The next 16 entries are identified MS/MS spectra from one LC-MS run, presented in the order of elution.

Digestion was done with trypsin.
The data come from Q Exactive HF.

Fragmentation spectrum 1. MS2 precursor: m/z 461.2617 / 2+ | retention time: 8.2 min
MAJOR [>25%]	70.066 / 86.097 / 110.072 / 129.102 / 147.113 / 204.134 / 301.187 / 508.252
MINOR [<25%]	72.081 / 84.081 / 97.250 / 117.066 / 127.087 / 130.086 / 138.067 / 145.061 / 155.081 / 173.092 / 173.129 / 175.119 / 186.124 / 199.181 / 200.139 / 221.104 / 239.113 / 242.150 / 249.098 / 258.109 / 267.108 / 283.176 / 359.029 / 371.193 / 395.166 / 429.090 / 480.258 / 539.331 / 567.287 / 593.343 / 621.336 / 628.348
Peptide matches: {"HEGALIPGK": "99%"}
Matched intensity: 86% | Bond coverage: 6 of 8 | Neutral mass: 920.509 Da
Fragment assignments: 147.113 is y1 | 204.134 is y2 | 301.187 is y3 | 267.108 is b2 | 395.166 is b4 | 508.252 is b5 | 621.336 is b6 | 129.102 is y1-H2O | 130.086 is y1-NH3 | 186.124 is y2-H2O | 283.176 is y3-H2O | 249.098 is b2-H2O | 239.113 is a2 | 480.258 is a5 | 593.343 is a6 | 127.087 is internal PG-CO | 155.081 is internal PG | 242.150 is internal GAL | 258.109 is internal EGA | 371.193 is internal EGAL | 70.066 is imm. P | 84.081 is imm. K-NH3 | 86.097 is imm. L/I | 110.072 is imm. H

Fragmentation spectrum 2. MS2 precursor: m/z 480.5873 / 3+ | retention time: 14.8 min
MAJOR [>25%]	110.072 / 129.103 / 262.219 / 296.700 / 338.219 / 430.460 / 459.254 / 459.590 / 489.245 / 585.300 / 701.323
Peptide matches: {"KRPLPM[+15.9949]PDANER": "90%"}
Matched intensity: 44% | Bond coverage: 3 of 11 | Neutral mass: 1438.740 Da
Fragment assignments: 489.245 is y4 | 701.323 is y6 | 296.700 is b5(2+) | 459.254 is prec-CH4SO(3+) | 459.590 is prec-CH4SO(3+) iso1

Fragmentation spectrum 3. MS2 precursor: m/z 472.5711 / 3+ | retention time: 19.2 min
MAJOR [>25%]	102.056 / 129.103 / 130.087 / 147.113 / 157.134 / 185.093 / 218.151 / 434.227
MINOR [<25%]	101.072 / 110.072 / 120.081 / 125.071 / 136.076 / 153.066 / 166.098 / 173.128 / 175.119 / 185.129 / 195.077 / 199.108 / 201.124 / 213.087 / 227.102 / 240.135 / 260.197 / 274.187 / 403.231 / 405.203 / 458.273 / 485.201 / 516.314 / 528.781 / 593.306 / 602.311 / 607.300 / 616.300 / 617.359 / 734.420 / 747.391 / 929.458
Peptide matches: {"DPEEAEKEEVIK": "90%"}
Matched intensity: 50% | Bond coverage: 4 of 11 | Neutral mass: 1414.691 Da
Fragment assignments: 147.113 is y1 | 260.197 is y2 | 602.311 is y10(2+) | 434.227 is y11(3+) | 213.087 is b2 | 129.103 is y1-H2O | 130.087 is y1-NH3 | 528.781 is y9-H2O(2+) | 593.306 is y10-H2O(2+) | 195.077 is b2-H2O | 185.093 is a2 | 102.056 is imm. E

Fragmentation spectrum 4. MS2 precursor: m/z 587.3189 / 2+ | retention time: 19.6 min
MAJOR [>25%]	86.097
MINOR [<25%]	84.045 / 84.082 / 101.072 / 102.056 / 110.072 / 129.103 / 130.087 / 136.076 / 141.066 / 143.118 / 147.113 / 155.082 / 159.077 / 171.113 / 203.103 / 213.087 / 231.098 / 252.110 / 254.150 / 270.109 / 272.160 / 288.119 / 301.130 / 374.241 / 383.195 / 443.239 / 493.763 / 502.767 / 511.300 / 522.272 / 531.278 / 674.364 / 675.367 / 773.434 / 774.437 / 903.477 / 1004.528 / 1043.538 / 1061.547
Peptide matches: {"IGTEVYHNLK": "99%"}
Matched intensity: 75% | Bond coverage: 7 of 9 | Neutral mass: 1172.623 Da
Fragment assignments: 147.113 is y1 | 374.241 is y3 | 511.300 is y4 | 674.364 is y5 | 773.434 is y6 | 171.113 is b2 | 272.160 is b3 | 129.103 is y1-H2O | 130.087 is y1-NH3 | 254.150 is b3-H2O | 383.195 is b4-H2O | 143.118 is a2 | 141.066 is internal GT-H2O | 159.077 is internal GT | 203.103 is internal TE-CO | 213.087 is internal TE-H2O | 231.098 is internal TE | 252.110 is internal HN | 270.109 is internal GTE-H2O | 288.119 is internal GTE | 301.130 is internal YH | 84.045 is imm. E-H2O | 84.082 is imm. K-NH3 | 86.097 is imm. L/I | 102.056 is imm. E | 110.072 is imm. H | 136.076 is imm. Y

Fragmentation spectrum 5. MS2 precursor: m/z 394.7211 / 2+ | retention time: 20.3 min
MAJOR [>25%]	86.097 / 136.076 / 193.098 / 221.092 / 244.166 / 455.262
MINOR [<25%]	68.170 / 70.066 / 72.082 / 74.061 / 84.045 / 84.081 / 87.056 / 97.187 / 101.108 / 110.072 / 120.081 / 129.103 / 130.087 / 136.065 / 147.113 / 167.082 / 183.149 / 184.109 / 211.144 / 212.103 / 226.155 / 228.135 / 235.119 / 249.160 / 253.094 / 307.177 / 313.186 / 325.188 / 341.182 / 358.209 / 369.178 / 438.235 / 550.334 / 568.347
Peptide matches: {"GYLPNPK": "99%"}
Matched intensity: 92% | Bond coverage: 5 of 6 | Neutral mass: 787.428 Da
Fragment assignments: 147.113 is y1 | 244.166 is y2 | 358.209 is y3 | 455.262 is y4 | 228.135 is y4(2+) | 568.347 is y5 | 221.092 is b2 | 129.103 is y1-H2O | 130.087 is y1-NH3 | 226.155 is y2-H2O | 341.182 is y3-NH3 | 438.235 is y4-NH3 | 193.098 is a2 | 183.149 is internal LP-CO | 184.109 is internal PN-CO | 211.144 is internal LP | 212.103 is internal PN | 325.188 is internal LPN | 70.066 is imm. P | 84.081 is imm. K-NH3 | 86.097 is imm. L/I | 87.056 is imm. N | 101.108 is imm. K | 136.076 is imm. Y

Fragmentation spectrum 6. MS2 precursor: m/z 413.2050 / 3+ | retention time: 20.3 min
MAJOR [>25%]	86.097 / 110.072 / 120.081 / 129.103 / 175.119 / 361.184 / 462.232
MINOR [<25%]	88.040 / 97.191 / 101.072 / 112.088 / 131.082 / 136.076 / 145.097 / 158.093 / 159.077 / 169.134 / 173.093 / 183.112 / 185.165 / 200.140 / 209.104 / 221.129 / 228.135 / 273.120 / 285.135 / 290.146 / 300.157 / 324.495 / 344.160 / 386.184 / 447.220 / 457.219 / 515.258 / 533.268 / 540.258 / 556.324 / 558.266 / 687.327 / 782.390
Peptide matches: {"TFHATFATADR": "99%"}
Matched intensity: 69% | Bond coverage: 8 of 10 | Neutral mass: 1236.593 Da
Fragment assignments: 175.119 is y1 | 290.146 is y2 | 361.184 is y3 | 462.232 is y4 | 533.268 is y5 | 386.184 is b3 | 457.219 is b4 | 558.266 is b5 | 158.093 is y1-NH3 | 273.120 is y2-NH3 | 344.160 is y3-NH3 | 515.258 is y5-H2O | 540.258 is b5-H2O | 687.327 is b6-H2O | 221.129 is a2 | 145.097 is internal AT-CO | 173.093 is internal AT | 209.104 is internal HA | 285.135 is internal FH | 88.040 is imm. D | 110.072 is imm. H | 112.088 is imm. R-NH3 | 120.081 is imm. F

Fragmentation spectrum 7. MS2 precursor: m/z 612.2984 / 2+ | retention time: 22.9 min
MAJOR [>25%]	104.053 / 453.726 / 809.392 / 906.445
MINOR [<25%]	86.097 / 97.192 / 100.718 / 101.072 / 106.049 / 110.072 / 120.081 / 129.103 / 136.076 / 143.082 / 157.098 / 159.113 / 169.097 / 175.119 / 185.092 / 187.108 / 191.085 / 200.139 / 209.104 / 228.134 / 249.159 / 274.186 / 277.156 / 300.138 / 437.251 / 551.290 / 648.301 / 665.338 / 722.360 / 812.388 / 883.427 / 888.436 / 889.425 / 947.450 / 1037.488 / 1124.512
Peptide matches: {"VSMPSGNNYVR": "99%"}
Matched intensity: 81% | Bond coverage: 10 of 10 | Neutral mass: 1222.582 Da
Fragment assignments: 175.119 is y1 | 274.186 is y2 | 437.251 is y3 | 551.290 is y4 | 665.338 is y5 | 722.360 is y6 | 809.392 is y7 | 906.445 is y8 | 453.726 is y8(2+) | 1037.488 is y9 | 1124.512 is y10 | 187.108 is b2 | 888.436 is y8-H2O | 889.425 is y8-NH3 | 169.097 is b2-H2O | 300.138 is b3-H2O | 159.113 is a2 | 157.098 is internal PS-CO | 185.092 is internal PS | 104.053 is imm. M | 136.076 is imm. Y

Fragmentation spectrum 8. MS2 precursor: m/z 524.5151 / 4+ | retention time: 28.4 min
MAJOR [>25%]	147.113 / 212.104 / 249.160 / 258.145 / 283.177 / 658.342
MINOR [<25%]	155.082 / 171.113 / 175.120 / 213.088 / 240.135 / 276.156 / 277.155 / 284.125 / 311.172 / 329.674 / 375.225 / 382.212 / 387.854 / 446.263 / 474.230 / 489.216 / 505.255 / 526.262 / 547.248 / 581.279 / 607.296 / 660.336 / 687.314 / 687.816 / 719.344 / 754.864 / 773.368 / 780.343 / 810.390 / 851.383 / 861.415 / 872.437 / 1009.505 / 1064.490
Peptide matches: {"YLPGGVASGFHHVDPDAVEK": "99%"}
Matched intensity: 72% | Bond coverage: 11 of 19 | Neutral mass: 2094.031 Da
Fragment assignments: 147.113 is y1 | 276.156 is y2 | 375.225 is y3 | 446.263 is y4 | 658.342 is y6 | 329.674 is y6(2+) | 773.368 is y7 | 872.437 is y8 | 1009.505 is y9 | 505.255 is y9(2+) | 754.864 is y14(2+) | 861.415 is y17(2+) | 277.155 is b2 | 719.344 is b14(2+) | 607.296 is b18(3+) | 258.145 is y2-H2O | 249.160 is a2 | 155.082 is internal PG | 171.113 is internal VA | 212.104 is internal PGG | 213.088 is internal DP | 284.125 is internal PDA | 311.172 is internal PGGV | 382.212 is internal PGGVA

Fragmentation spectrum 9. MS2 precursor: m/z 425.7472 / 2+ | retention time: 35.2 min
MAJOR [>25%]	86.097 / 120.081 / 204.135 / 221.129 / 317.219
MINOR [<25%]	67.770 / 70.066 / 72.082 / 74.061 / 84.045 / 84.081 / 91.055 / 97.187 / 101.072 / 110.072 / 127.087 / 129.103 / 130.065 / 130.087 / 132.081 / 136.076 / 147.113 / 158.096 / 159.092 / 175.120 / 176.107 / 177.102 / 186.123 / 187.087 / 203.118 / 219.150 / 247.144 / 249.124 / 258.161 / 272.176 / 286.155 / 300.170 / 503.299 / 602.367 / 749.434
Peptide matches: {"TFVWLGK": "99%"}
Matched intensity: 84% | Bond coverage: 6 of 6 | Neutral mass: 849.480 Da
Fragment assignments: 147.113 is y1 | 204.135 is y2 | 317.219 is y3 | 503.299 is y4 | 602.367 is y5 | 749.434 is y6 | 249.124 is b2 | 129.103 is y1-H2O | 130.087 is y1-NH3 | 186.123 is y2-H2O | 74.061 is a1 | 221.129 is a2 | 219.150 is internal FV-CO | 247.144 is internal FV | 258.161 is internal VW-CO | 272.176 is internal WL-CO | 286.155 is internal VW | 300.170 is internal WL | 72.082 is imm. V | 84.081 is imm. K-NH3 | 86.097 is imm. L/I | 120.081 is imm. F | 159.092 is imm. W

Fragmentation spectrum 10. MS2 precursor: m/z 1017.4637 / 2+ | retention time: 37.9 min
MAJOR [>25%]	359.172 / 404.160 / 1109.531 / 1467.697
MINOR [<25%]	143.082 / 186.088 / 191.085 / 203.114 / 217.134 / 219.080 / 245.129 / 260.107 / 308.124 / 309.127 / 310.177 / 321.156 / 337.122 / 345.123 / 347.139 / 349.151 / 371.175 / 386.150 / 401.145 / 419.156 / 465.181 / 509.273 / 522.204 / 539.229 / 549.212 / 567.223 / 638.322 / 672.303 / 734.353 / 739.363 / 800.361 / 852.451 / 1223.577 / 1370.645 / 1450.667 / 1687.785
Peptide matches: {"SMQGYPFNPC[+57.0215]LTEAQYK": "99%"}
Matched intensity: 82% | Bond coverage: 12 of 16 | Neutral mass: 2032.913 Da
Fragment assignments: 310.177 is y2 | 509.273 is y4 | 638.322 is y5 | 739.363 is y6 | 852.451 is y7 | 1109.531 is y9 | 1223.577 is y10 | 1370.645 is y11 | 1467.697 is y12 | 734.353 is y12(2+) | 1687.785 is y14 | 219.080 is b2 | 347.139 is b3 | 404.160 is b4 | 567.223 is b5 | 1450.667 is y12-NH3 | 386.150 is b4-H2O | 549.212 is b5-H2O | 191.085 is a2 | 539.229 is a5 | 186.088 is internal QG | 217.134 is internal PF-CO | 245.129 is internal PF | 260.107 is internal MQ | 349.151 is internal QGY | 359.172 is internal PFN | 371.175 is internal PC[+57.0215]L | 672.303 is internal PC[+57.0215]LTEA

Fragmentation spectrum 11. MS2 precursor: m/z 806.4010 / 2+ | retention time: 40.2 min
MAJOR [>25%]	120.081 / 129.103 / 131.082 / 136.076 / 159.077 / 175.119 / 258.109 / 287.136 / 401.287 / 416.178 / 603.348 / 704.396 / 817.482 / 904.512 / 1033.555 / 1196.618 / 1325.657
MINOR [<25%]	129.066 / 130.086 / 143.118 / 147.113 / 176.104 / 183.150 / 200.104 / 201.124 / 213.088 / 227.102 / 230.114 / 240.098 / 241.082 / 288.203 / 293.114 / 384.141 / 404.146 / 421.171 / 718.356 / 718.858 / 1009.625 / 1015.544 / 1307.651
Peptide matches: {"SAQEYESLTSDLLR": "99%"}
Matched intensity: 82% | Bond coverage: 11 of 13 | Neutral mass: 1610.787 Da
Fragment assignments: 175.119 is y1 | 288.203 is y2 | 401.287 is y3 | 603.348 is y5 | 704.396 is y6 | 817.482 is y7 | 904.512 is y8 | 1033.555 is y9 | 1196.618 is y10 | 1325.657 is y11 | 159.077 is b2 | 287.136 is b3 | 416.178 is b4 | 1015.544 is y9-H2O | 1307.651 is y11-H2O | 718.356 is y12-H2O(2+) | 131.082 is a2 | 200.104 is internal AQ | 201.124 is internal SL | 230.114 is internal QE-CO | 240.098 is internal QE-H2O | 258.109 is internal QE | 293.114 is internal EY | 421.171 is internal QEY | 136.076 is imm. Y | 718.858 is y12-H2O(2+) iso1

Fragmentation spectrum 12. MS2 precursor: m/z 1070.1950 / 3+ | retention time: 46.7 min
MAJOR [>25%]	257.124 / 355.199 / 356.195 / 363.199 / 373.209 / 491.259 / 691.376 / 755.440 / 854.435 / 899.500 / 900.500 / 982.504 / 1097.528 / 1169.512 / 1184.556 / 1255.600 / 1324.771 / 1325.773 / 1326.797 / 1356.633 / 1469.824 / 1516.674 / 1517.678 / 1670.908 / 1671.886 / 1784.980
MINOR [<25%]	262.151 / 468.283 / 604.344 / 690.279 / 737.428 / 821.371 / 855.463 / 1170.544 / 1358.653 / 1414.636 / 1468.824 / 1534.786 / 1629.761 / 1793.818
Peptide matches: {"GTLTITSVVPSDSGTYIC[+57.0215]TASDQYSIQTSR": "90%"}
Matched intensity: 49% | Bond coverage: 14 of 29 | Neutral mass: 3207.563 Da
Fragment assignments: 262.151 is y2 | 363.199 is y3 | 491.259 is y4 | 604.344 is y5 | 691.376 is y6 | 854.435 is y7 | 982.504 is y8 | 1097.528 is y9 | 1184.556 is y10 | 1255.600 is y11 | 1356.633 is y12 | 1516.674 is y13 | 1629.761 is y14 | 373.209 is b4 | 355.199 is b4-H2O | 468.283 is b5-H2O | 755.440 is b8-H2O | 1517.678 is y13 iso1

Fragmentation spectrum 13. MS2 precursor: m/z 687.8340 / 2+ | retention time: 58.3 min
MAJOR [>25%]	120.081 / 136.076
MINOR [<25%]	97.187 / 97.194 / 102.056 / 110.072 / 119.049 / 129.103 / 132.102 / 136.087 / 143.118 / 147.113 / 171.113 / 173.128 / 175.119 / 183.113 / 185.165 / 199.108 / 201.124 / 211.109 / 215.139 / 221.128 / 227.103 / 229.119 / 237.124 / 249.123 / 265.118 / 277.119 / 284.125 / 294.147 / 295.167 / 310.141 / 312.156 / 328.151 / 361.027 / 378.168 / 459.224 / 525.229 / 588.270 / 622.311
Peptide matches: {"EVTFEFPETYL": "90%"}
Matched intensity: 79% | Bond coverage: 4 of 10 | Neutral mass: 1373.653 Da
Fragment assignments: 132.102 is y1 | 295.167 is y2 | 622.311 is y5 | 229.119 is b2 | 211.109 is b2-H2O | 312.156 is b3-H2O | 459.224 is b4-H2O | 588.270 is b5-H2O | 102.056 is a1 | 201.124 is a2 | 199.108 is internal PE-CO | 221.128 is internal TF-CO | 227.103 is internal PE | 237.124 is internal TY-CO | 249.123 is internal TF | 265.118 is internal TY | 277.119 is internal FE | 310.141 is internal PET-H2O | 328.151 is internal PET | 378.168 is internal TFE | 120.081 is imm. F | 136.076 is imm. Y

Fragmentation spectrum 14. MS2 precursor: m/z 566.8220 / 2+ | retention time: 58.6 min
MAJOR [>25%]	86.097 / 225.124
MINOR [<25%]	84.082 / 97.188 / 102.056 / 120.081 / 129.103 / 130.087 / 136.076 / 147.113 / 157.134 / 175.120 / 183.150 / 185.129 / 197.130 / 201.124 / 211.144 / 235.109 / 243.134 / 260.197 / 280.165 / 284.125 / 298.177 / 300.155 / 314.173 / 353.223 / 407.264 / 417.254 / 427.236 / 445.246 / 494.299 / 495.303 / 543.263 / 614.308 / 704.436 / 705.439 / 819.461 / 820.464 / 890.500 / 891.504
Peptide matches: {"[+42.0106]-SLADPISFLK": "99%"}
Matched intensity: 79% | Bond coverage: 7 of 9 | Neutral mass: 1131.629 Da
Fragment assignments: 147.113 is y1 | 260.197 is y2 | 407.264 is y3 | 494.299 is y4 | 704.436 is y6 | 819.461 is y7 | 890.500 is y8 | 243.134 is b2 | 314.173 is b3 | 129.103 is y1-H2O | 130.087 is y1-NH3 | 225.124 is b2-H2O | 102.056 is a1 | 157.134 is internal LA-CO | 183.150 is internal PI-CO | 185.129 is internal LA | 201.124 is internal IS | 211.144 is internal PI | 235.109 is internal SF | 280.165 is internal PIS-H2O | 284.125 is internal ADP | 298.177 is internal PIS | 300.155 is internal LAD | 445.246 is internal PISF | 84.082 is imm. K-NH3 | 86.097 is imm. L/I | 120.081 is imm. F

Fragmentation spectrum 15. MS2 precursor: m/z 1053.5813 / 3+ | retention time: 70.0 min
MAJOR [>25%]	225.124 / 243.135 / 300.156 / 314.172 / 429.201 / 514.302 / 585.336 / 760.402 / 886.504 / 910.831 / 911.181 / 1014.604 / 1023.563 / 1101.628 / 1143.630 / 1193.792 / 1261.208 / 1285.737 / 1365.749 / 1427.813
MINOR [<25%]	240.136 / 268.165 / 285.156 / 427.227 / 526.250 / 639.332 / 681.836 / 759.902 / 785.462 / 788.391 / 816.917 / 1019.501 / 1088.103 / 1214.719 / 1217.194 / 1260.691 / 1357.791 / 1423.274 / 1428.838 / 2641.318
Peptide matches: {"[+42.0106]-SLADPISFLKDFAAGGVAAAISKTTVAPIER": "99%"}
Matched intensity: 72% | Bond coverage: 19 of 30 | Neutral mass: 3157.722 Da
Fragment assignments: 514.302 is y4 | 585.336 is y5 | 785.462 is y7 | 886.504 is y8 | 1014.604 is y9 | 1101.628 is y10 | 1214.719 is y11 | 1285.737 is y12 | 1427.813 is y14 | 1143.630 is y23(2+) | 1217.194 is y24(2+) | 1260.691 is y25(2+) | 1365.749 is y27(2+) | 1423.274 is y28(2+) | 243.135 is b2 | 314.172 is b3 | 429.201 is b4 | 526.250 is b5 | 639.332 is b6 | 759.902 is b14(2+) | 788.391 is b15(2+) | 816.917 is b16(2+) | 225.124 is b2-H2O | 268.165 is internal VAP | 285.156 is internal AGGV | 300.156 is internal LAD | 760.402 is b14(2+) iso1

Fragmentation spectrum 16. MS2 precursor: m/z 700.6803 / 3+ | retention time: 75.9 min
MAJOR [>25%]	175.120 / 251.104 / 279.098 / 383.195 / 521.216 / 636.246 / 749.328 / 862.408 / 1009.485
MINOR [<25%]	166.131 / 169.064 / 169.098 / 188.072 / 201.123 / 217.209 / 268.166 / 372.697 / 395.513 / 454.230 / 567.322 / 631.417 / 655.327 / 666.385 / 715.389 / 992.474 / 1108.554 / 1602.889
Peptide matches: {"DYFPAVDAIVFLIDAC[+57.0215]DR": "90%"}
Matched intensity: 73% | Bond coverage: 8 of 17 | Neutral mass: 2099.019 Da
Fragment assignments: 175.120 is y1 | 521.216 is y4 | 636.246 is y5 | 749.328 is y6 | 862.408 is y7 | 1009.485 is y8 | 1108.554 is y9 | 279.098 is b2 | 992.474 is b9 | 251.104 is a2 | 169.098 is internal PA | 268.166 is internal PAV | 383.195 is internal PAVD | 454.230 is internal PAVDA